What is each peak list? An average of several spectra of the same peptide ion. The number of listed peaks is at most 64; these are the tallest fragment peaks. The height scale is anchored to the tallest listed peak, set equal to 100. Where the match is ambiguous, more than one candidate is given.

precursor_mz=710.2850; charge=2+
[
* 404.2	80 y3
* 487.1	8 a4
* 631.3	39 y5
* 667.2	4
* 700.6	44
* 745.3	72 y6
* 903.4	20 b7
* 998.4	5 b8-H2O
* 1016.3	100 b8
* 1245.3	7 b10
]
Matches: {"C(+39.99)EELC(+57.02)NNINDR": 0.99}
Theoretical neutral mass: 1418.5555 Da
Share of listed intensity explained: 87%
Backbone bonds with an ion: 5 of 10
Stretches of unproven order: C1-C5, N9-D10

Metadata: This sample is of Plasmodium falciparum origin. Note that fragmentation was by CID. MS2 resolution: low (0.5 m/z tolerance).